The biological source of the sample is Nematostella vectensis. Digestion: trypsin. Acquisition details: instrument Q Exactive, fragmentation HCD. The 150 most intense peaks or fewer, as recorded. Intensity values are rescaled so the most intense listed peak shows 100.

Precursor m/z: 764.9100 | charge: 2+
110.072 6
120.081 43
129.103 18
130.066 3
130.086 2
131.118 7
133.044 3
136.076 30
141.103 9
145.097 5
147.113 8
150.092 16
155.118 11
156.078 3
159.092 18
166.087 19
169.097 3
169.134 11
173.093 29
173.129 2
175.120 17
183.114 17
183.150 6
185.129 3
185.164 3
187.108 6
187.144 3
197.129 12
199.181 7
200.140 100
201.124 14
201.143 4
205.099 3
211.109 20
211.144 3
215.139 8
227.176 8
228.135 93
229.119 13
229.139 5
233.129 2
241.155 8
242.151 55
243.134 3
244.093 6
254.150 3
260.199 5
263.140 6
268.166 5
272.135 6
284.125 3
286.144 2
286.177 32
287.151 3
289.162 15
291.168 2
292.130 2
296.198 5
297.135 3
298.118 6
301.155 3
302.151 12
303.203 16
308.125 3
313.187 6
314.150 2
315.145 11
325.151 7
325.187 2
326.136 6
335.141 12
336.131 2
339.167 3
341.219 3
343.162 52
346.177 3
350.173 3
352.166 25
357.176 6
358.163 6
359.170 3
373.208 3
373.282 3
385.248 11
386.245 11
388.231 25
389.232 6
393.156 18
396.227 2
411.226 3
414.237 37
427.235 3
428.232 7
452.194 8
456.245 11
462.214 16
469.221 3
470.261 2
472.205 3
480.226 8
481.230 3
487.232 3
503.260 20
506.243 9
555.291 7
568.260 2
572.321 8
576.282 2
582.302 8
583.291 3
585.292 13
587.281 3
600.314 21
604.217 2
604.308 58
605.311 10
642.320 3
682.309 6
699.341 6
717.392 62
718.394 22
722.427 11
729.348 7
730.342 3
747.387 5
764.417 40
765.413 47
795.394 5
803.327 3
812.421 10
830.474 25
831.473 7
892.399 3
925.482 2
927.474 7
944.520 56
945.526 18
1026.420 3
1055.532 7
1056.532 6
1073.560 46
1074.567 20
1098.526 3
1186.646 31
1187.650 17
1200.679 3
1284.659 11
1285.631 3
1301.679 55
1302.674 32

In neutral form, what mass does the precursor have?
The calculation (m/z − 1.00728) × 2 returns 1527.805 Da.

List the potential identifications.
NLDLENLITDVNR
Chance of being right: 99%

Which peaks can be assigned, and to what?
175.120 is y1, 289.162 is y2, 388.231 is y3, 503.260 is y4, 604.308 is y5, 717.392 is y6, 830.474 is y7, 944.520 is y8, 1073.560 is y9, 1186.646 is y10, 1301.679 is y11, 228.135 is b2, 343.162 is b3, 456.245 is b4, 585.292 is b5, 699.341 is b6, 812.421 is b7, 272.135 is y2-NH3, 587.281 is y5-NH3, 1284.659 is y11-NH3, 211.109 is b2-NH3, 325.151 is b3-H2O, 326.136 is b3-NH3, 568.260 is b5-NH3, 682.309 is b6-NH3, 795.394 is b7-NH3, 200.140 is a2, 187.144 is internal-IT-CO, 197.129 is internal-IT-H2O, 199.181 is internal-LI-CO, 201.124 is internal-LD-CO, 215.139 is internal-IT, 227.176 is internal-LI, 229.119 is internal-LD, 243.134 is internal-LE, 244.093 is internal-EN, 339.167 is internal-LEN-H2O, 341.219 is internal-NLI, 357.176 is internal-LEN, 358.163 is internal-DLE, 470.261 is internal-LENL, 472.205 is internal-DLEN, 201.143 is a2 iso1, 229.139 is b2 iso1, 389.232 is y3 iso1, 605.311 is y5 iso1, 718.394 is y6 iso1, 831.473 is y7 iso1, 945.526 is y8 iso1, 1074.567 is y9 iso1, 1187.650 is y10 iso1, 1302.674 is y11 iso1

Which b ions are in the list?
b2, b3, b4, b5, b6 and b7.

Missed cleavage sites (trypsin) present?
None present.